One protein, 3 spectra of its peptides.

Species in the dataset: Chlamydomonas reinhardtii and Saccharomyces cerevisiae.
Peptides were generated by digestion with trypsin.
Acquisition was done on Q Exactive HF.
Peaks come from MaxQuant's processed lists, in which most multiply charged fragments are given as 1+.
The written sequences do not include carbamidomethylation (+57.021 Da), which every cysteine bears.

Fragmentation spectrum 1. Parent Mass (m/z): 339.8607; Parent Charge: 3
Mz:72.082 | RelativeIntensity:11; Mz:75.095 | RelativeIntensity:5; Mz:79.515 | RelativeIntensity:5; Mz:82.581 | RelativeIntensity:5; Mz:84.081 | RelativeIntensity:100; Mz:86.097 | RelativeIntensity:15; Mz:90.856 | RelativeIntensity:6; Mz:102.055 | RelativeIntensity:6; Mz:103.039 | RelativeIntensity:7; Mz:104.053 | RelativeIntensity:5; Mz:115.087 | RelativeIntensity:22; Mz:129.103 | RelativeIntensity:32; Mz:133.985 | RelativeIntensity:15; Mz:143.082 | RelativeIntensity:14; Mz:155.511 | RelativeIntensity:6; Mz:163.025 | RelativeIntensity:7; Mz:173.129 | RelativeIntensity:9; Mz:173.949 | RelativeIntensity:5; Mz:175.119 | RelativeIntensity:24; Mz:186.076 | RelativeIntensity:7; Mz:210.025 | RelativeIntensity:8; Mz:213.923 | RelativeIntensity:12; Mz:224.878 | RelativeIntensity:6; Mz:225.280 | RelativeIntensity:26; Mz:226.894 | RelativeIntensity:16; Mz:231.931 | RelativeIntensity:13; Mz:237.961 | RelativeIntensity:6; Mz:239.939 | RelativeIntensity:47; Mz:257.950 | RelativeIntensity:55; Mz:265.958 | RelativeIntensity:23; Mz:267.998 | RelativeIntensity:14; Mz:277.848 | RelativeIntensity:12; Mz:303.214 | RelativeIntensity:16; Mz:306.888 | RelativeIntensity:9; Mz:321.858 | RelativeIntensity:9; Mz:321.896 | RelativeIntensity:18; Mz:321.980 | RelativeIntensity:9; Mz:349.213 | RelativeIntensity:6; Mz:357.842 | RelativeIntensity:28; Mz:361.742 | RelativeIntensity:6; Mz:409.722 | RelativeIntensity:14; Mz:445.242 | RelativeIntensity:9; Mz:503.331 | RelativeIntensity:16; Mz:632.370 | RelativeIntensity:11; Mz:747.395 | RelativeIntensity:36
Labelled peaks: y1 at 175.119; y2 at 303.214; y4 at 503.331; y5 at 632.370; y6 at 747.395; y7(2+) at 409.722; y8(2+) at 445.242; imm. K-NH3 at 84.081; imm. L/I at 86.097; imm. E at 102.055
Sequence: KAADESLKR
Probability correct: 99%
Close rivals: nothing close

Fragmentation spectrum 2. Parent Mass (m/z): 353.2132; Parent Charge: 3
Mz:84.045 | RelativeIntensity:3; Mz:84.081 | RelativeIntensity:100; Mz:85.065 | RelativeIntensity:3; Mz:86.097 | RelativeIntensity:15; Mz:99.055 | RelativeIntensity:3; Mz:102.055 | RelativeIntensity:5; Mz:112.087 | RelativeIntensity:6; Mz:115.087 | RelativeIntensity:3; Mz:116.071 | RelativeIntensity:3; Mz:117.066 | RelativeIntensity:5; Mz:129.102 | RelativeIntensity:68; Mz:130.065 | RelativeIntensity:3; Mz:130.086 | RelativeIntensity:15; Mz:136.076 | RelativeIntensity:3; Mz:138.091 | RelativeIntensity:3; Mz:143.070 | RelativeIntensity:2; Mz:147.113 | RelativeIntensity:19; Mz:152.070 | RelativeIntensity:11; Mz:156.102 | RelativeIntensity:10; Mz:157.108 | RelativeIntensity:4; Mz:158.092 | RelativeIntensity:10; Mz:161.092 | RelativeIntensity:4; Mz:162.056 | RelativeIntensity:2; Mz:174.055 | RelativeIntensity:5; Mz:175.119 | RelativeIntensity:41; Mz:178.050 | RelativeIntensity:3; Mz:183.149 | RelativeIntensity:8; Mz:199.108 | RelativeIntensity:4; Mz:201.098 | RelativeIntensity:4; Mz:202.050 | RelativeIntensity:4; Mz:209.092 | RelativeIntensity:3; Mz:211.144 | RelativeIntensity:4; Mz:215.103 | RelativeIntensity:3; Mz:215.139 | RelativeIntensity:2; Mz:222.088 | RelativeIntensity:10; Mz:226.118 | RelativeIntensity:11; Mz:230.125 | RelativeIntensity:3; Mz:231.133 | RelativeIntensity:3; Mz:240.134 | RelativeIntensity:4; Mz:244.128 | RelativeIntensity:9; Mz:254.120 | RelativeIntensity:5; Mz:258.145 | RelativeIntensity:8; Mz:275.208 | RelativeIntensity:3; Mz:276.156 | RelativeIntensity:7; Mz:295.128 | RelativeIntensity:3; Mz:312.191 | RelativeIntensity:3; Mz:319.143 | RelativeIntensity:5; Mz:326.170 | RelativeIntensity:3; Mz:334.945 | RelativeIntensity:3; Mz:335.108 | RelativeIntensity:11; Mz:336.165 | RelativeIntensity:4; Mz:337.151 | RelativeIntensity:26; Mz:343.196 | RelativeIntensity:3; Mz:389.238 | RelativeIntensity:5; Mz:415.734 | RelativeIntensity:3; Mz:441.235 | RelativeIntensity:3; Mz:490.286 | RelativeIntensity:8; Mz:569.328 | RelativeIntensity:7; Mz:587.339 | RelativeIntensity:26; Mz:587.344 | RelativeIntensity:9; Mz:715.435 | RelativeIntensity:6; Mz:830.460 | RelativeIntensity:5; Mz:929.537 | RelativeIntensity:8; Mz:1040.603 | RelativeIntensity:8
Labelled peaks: y1 at 147.113; y2 at 276.156; y3 at 389.238; y4 at 490.286; y5 at 587.339; y6 at 715.435; y7 at 830.460; y7(2+) at 415.734; y8 at 929.537; b3 at 343.196; y1-H2O at 129.102; y1-NH3 at 130.086; y2-H2O at 258.145; y5-H2O at 569.328; b2-NH3 at 211.144; b3-NH3 at 326.170; int(PTL) at 312.191; int(PTLE) at 441.235; imm. E-H2O at 84.045; imm. K-NH3 at 84.081; imm. L/I at 86.097; imm. E at 102.055
Sequence: KVDKPTLEK
Probability correct: 99%
Close rivals: nothing close

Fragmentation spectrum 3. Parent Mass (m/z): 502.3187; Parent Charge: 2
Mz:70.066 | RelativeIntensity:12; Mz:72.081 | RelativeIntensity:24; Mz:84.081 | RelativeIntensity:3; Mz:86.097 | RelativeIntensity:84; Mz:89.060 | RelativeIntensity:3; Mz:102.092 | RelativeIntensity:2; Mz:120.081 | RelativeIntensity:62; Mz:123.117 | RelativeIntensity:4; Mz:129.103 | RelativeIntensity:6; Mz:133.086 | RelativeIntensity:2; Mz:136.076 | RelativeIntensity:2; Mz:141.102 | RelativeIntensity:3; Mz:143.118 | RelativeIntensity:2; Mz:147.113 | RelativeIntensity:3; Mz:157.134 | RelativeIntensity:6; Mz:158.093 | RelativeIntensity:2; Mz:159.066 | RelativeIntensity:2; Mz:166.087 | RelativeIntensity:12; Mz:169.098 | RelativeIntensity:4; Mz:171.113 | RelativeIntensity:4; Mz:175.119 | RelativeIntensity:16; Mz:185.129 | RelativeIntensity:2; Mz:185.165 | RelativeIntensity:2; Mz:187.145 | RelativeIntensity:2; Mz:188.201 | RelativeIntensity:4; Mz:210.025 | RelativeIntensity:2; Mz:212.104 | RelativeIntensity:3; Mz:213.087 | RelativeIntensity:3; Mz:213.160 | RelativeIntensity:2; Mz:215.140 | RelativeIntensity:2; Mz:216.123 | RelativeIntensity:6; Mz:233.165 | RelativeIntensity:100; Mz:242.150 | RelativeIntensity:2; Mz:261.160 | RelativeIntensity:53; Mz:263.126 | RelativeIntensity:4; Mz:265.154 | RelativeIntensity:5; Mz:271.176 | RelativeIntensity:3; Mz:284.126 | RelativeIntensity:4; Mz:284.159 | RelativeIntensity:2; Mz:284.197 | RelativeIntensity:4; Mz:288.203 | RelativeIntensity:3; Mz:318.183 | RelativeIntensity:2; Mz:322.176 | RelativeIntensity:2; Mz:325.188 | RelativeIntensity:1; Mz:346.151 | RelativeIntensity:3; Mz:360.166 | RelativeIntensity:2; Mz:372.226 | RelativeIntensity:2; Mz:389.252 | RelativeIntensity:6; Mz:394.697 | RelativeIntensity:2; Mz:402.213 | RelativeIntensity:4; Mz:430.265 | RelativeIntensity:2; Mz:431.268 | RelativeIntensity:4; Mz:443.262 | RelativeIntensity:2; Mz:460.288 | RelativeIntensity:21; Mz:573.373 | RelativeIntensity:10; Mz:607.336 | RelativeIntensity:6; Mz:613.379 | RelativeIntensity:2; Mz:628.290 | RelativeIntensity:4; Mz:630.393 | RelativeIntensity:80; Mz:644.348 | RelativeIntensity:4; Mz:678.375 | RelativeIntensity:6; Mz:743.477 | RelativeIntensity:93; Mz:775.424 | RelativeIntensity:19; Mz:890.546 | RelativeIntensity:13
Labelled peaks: y1 at 175.119; y2 at 288.203; y3 at 389.252; y4 at 460.288; y5 at 573.373; y6 at 630.393; y7 at 743.477; y8 at 890.546; b2 at 261.160; b4 at 431.268; y1-NH3 at 158.093; y2-NH3 at 271.176; y3-NH3 at 372.226; y4-NH3 at 443.262; a2 at 233.165; int(LG-CO) at 143.118; int(LA-CO) at 157.134; int(LG) at 171.113; int(LA) at 185.129; int(TL-CO) at 187.145; int(TL) at 215.140; int(GLA) at 242.150; int(LGL) at 284.197; int(FLG) at 318.183; imm. L/I at 86.097; imm. F at 120.081
Sequence: LFLGLATLR
Probability correct: 99%
Close rivals: nothing close

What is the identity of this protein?
eIF-2-alpha kinase activator GCN1 (GCN1, P33892, Saccharomyces cerevisiae).